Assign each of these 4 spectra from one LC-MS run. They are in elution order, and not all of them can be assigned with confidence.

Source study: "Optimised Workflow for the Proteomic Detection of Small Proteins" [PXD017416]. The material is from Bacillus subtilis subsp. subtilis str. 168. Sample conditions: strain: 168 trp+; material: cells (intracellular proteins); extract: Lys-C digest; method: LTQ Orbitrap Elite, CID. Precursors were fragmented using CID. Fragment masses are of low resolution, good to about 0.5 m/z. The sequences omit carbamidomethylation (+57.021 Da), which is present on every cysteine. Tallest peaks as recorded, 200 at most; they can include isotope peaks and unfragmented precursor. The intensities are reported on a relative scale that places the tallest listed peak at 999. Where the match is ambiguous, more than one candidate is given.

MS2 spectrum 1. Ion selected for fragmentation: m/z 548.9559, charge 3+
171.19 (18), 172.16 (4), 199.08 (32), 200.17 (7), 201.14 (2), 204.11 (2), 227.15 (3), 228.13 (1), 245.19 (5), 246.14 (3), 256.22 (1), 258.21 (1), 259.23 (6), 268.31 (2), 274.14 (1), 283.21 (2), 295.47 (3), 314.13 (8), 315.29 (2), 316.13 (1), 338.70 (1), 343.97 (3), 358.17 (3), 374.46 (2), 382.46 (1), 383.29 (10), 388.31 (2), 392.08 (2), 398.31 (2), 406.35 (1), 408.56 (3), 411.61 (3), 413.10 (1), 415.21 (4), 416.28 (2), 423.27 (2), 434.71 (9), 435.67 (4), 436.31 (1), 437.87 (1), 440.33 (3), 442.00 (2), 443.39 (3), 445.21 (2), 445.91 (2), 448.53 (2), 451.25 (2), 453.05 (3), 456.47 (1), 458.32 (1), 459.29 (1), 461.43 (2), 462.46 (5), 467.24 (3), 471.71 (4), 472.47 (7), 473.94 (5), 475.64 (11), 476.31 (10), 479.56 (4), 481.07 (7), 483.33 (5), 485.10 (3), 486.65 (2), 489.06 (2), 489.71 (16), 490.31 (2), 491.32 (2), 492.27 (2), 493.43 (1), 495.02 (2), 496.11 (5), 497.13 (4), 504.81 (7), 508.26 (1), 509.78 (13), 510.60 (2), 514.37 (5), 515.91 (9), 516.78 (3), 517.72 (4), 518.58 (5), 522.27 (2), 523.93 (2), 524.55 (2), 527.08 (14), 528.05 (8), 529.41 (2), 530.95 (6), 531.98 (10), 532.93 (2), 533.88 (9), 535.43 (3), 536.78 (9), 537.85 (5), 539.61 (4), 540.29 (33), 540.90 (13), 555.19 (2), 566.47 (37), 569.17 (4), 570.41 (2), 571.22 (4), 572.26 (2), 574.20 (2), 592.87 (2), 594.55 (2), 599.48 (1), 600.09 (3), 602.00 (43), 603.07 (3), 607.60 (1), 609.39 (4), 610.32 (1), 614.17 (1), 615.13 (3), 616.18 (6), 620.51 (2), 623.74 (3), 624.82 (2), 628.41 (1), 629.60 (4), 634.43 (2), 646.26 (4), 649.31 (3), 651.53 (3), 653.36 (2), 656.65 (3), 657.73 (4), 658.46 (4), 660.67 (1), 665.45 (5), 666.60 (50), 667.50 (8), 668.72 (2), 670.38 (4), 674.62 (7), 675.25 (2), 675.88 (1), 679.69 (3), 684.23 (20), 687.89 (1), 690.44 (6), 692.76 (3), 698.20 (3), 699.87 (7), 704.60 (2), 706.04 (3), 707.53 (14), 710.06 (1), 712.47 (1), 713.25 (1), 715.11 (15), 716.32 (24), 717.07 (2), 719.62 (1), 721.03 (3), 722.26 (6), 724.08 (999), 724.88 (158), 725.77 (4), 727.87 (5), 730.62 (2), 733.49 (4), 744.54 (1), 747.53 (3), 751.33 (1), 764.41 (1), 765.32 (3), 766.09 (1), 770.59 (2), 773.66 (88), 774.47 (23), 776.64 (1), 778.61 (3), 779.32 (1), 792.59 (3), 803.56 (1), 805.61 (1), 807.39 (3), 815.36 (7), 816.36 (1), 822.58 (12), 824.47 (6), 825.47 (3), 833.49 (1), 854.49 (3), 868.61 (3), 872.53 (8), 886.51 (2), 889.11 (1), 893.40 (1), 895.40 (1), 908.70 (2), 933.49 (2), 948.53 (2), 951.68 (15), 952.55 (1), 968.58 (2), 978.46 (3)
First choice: VVDEAINQVSSQ[Deamidated]RAK, 0.30; else VVDEAIN[Deamidated]QVSSQRAK, 0.30; else VVDEAINQ[Deamidated]VSSQRAK, 0.25
Positional isomers that this scan does not fully resolve.
Protein match: Flagellin (hag, P02968) | Observed mass: 1643.846 Da
Annotation, assuming the first: y10++ 566.47, y11++ 602.00, y12++ 666.60, y13++ 724.08, y14++ 773.66, b2 199.08

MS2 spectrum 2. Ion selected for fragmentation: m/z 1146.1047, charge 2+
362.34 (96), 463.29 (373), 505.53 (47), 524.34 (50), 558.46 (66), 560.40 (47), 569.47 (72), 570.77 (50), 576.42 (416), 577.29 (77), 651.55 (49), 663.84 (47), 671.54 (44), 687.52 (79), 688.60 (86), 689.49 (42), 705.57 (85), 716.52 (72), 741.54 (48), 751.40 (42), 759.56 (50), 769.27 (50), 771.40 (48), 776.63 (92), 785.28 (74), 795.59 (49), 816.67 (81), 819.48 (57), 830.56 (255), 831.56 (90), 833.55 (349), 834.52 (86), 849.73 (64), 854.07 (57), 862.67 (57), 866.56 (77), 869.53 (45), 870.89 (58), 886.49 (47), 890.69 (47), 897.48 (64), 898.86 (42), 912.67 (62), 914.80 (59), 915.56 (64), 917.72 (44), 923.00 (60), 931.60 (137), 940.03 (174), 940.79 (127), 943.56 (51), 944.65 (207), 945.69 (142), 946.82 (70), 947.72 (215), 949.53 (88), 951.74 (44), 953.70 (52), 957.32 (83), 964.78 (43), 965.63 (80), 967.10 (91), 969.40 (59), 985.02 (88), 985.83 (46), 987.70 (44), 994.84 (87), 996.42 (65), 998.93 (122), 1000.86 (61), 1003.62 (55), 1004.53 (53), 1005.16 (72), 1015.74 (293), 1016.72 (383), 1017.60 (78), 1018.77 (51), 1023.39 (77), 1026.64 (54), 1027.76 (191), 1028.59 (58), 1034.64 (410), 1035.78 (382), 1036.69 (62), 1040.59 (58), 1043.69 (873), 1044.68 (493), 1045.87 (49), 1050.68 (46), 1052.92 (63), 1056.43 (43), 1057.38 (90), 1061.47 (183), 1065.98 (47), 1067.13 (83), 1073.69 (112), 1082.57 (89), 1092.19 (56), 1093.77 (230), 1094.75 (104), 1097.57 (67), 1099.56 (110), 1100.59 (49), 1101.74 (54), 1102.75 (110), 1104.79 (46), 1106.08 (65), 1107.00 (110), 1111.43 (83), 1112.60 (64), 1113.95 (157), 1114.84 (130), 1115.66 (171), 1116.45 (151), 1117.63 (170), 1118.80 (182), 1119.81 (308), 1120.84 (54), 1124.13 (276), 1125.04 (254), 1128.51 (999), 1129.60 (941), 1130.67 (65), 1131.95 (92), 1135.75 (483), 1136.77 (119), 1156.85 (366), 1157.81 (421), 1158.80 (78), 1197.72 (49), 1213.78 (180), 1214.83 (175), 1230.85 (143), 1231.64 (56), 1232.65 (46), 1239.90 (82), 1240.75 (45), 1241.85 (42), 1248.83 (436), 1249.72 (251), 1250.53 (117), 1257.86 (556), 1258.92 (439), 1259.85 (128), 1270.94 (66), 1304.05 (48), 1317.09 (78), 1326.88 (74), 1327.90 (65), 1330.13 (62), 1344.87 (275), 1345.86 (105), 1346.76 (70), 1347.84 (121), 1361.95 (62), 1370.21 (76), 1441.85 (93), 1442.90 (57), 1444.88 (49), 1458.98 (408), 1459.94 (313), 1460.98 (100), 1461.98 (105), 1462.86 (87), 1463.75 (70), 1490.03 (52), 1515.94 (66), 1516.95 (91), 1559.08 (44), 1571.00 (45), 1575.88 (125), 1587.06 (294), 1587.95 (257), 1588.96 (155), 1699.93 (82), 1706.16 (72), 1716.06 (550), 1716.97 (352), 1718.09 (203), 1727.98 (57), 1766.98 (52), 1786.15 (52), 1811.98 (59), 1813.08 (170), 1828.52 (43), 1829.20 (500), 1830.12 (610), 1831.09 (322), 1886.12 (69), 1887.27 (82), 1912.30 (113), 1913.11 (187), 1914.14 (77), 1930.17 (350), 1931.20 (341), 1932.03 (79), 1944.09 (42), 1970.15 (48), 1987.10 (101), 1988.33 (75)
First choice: unidentified
Observed mass: 2290.195 Da

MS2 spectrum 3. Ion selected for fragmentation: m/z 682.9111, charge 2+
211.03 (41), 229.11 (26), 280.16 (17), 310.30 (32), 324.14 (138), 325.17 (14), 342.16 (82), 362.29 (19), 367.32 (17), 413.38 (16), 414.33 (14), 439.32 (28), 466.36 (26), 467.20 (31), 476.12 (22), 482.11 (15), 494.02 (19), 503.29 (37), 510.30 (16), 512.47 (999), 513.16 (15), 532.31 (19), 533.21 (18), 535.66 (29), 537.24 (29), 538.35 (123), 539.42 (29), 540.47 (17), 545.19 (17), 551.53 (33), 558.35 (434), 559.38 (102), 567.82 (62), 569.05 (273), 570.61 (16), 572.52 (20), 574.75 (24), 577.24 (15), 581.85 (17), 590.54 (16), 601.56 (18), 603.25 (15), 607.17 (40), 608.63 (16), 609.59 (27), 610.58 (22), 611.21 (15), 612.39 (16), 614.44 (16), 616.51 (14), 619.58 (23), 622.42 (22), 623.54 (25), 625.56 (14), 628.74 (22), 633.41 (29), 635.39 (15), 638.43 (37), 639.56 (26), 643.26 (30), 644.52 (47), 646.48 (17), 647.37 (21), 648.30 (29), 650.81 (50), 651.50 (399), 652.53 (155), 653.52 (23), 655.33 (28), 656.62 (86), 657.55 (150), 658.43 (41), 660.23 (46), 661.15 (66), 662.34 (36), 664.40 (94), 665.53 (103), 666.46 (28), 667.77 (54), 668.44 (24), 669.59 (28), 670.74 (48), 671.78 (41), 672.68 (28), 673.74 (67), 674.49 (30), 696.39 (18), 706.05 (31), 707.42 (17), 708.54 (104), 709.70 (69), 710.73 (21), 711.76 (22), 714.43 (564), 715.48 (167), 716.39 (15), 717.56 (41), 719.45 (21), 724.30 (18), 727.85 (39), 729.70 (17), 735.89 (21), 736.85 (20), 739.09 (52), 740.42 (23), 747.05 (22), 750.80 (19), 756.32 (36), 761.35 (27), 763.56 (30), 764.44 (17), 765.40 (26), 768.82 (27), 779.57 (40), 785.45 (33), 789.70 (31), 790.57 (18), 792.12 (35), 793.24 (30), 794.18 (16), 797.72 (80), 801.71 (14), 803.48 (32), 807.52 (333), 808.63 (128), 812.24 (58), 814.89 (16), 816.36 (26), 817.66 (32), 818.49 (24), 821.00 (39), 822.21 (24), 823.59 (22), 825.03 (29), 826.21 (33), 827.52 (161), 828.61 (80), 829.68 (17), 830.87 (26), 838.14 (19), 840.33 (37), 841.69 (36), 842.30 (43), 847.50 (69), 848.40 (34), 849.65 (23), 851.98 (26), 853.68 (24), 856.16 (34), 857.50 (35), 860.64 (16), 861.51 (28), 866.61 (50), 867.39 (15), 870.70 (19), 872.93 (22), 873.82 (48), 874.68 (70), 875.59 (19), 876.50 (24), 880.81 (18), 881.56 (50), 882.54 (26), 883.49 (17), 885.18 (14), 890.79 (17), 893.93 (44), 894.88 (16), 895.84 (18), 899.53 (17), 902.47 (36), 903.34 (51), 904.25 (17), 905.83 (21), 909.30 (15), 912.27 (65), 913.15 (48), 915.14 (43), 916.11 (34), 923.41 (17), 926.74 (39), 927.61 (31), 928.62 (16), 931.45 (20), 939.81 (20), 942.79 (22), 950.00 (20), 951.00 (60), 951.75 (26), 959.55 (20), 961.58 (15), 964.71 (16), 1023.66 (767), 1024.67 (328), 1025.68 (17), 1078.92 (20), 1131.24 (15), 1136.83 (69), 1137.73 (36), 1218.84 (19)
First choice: [Delta:H(2)C(2)]-TTLPVIGVPVQSK, 0.90
Modified residues: an acetaldehyde adduct on the N-terminus | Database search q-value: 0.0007 | Protein match: N5-carboxyaminoimidazole ribonucleotide mutase (purE, P12044) | Observed mass: 1363.808 Da
Annotation: y5 558.35, y6 657.55, y7 714.43, y8 827.52, y10 1023.66, y10++ 512.47, y11++ 569.05, b2 229.11, b3 342.16, b4 439.32, b5 538.35, b6 651.50, b7 708.54, b8 807.52, b3-H2O 324.14, b6-H2O 633.41, b5 isotope 539.42, y5 isotope 559.38, b6 isotope 652.53, y6 isotope 658.43, y7 isotope 715.48, b8 isotope 808.63, y8 isotope 828.61, y10 isotope 1024.67

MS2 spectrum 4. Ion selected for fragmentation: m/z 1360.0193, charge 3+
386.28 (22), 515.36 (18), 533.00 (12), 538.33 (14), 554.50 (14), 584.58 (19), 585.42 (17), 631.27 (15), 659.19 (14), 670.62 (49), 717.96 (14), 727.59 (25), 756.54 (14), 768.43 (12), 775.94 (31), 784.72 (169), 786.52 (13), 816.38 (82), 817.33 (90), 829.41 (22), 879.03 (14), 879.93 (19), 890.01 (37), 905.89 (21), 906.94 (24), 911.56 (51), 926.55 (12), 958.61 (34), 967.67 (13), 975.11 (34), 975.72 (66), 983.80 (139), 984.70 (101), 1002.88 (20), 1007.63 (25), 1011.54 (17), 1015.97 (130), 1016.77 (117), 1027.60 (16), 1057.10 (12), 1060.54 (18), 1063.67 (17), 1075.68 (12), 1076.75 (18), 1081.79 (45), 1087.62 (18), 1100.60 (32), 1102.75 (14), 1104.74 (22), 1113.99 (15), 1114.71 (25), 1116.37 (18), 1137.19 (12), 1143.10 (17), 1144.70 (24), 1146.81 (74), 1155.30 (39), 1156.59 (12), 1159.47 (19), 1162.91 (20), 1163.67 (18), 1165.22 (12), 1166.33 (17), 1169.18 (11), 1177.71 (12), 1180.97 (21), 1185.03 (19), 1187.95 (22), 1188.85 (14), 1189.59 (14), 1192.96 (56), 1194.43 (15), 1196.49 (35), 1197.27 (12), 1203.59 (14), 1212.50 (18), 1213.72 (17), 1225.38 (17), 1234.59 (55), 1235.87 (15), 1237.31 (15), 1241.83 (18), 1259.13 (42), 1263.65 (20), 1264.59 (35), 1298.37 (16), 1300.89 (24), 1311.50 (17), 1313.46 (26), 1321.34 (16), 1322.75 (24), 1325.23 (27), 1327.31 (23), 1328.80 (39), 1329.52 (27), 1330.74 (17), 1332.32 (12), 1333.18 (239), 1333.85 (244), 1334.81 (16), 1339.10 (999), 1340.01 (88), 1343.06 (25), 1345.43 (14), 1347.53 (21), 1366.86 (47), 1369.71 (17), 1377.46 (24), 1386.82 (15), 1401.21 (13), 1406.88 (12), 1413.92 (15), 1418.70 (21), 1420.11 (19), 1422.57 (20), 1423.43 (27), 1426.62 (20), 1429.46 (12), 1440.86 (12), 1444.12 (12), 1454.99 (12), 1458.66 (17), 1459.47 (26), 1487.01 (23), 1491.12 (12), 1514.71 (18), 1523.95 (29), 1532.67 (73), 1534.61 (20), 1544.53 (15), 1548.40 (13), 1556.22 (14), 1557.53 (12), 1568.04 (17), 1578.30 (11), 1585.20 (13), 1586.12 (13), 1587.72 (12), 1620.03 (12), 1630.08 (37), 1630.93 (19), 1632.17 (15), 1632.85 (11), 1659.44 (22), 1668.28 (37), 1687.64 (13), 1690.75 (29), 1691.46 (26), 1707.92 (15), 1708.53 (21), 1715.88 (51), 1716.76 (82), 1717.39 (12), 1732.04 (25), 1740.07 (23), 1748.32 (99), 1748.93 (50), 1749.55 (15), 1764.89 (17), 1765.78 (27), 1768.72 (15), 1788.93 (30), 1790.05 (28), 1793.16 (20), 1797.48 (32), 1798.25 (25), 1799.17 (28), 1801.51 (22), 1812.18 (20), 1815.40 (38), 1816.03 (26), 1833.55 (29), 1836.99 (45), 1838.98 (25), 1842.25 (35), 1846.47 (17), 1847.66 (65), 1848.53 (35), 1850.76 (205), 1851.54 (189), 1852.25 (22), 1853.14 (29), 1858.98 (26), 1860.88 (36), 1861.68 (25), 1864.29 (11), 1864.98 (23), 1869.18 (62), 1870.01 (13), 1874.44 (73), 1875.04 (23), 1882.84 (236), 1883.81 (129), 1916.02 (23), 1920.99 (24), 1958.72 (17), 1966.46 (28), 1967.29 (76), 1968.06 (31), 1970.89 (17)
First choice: NTM[Oxidation]TRRAVEQAELN[Deamidated]GLNDFLTGPNAIAFSTEDVVAPAK, 0.60; else N[Deamidated]TM[Oxidation]TRRAVEQAELNGLNDFLTGPNAIAFSTEDVVAPAK, 0.10; else NTM[Oxidation]TRRAVEQ[Deamidated]AELNGLNDFLTGPNAIAFSTEDVVAPAK, 0.10
Positional isomers that this scan does not fully resolve.
Protein match: Large ribosomal subunit protein uL10 (rplJ, P42923) | Observed mass: 4077.036 Da
Annotation, assuming the first: y4 386.28, y12 1234.59, y14 1418.70, y15 1532.67, b14++ 816.38, b17 1916.02, b22+++ 817.33, b32++ 1748.32, b33++ 1797.48, b35++ 1882.84, b37++ 1966.46, b7-H2O 829.41